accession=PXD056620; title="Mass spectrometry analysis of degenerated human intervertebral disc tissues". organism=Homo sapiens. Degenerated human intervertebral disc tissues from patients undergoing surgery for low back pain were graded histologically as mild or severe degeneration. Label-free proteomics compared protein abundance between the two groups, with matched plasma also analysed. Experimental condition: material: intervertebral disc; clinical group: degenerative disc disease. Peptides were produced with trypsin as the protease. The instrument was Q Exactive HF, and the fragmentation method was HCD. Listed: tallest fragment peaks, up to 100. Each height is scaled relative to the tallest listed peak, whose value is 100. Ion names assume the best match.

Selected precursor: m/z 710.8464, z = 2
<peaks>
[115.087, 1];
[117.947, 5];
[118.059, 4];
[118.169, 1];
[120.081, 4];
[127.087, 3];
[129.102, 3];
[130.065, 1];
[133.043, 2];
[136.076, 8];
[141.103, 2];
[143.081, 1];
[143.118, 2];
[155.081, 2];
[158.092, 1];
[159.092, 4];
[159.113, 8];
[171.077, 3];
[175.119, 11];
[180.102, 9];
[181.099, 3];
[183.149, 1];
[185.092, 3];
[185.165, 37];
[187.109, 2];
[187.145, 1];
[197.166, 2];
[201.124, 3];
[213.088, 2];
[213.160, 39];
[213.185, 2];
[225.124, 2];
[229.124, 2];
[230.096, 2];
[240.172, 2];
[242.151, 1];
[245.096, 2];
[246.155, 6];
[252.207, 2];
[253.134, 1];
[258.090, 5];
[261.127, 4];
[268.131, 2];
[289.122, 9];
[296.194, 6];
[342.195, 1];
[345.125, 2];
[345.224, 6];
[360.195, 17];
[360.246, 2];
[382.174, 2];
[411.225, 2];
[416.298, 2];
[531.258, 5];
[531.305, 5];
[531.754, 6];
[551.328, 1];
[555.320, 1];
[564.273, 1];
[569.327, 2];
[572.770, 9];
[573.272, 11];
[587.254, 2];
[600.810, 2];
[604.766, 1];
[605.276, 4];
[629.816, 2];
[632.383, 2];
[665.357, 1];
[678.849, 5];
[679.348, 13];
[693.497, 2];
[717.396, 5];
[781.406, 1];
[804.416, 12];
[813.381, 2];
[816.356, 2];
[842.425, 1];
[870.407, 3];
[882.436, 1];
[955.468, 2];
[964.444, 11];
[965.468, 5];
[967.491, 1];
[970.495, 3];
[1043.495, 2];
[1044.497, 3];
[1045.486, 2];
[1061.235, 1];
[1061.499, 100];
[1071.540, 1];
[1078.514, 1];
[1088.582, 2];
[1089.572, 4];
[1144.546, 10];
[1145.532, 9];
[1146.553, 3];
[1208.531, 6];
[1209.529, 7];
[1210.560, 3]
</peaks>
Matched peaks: 175.119: y1 +R, 246.155: y2 +A, 345.224: y3 +V, 531.305: y4 +W, 804.416: y6 +SW, 964.444: y7 +C(+57.02), 1061.499: y8 +P, 531.258: y8^2, 1208.531: y9 +M(+15.99), 604.766: y9^2, 213.160: b2 +VI, 360.195: b3 +M(+15.99), 158.092: y1-NH3, 1043.495: y8-H2O, 572.770: y9-CH4SO^2, 296.194: b3-CH4SO, 185.165: a2, 678.849: prec-CH4SO^2, 230.096: internal PC(+57.02)-CO, 245.096: internal M(+15.99)P, 258.090: internal PC(+57.02), 261.127: internal IM(+15.99), 345.125: internal PC(+57.02)S, 816.356: internal PC(+57.02)SWWV, 133.043: immonium C(cam), 159.092: immonium W, 573.272: y9-CH4SO^2 isotope, 1209.529: y9 isotope
Suggested sequence: VIM(+15.99)PC(+57.02)SWWVAR
Est. probability: 99%
Lower-ranked matches: n/a
Modified residues: oxidation on M3 and carbamidomethylation on C5; Bond coverage: 8 of 10; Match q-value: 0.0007; From protein: Leukocyte cell-derived chemotaxin 1 (CNMD, O75829); Location: 319-329; Taxon: Homo sapiens; Observed mass: 1419.678 Da; Order not fixed by the main ion series: V1-I2, S6-W7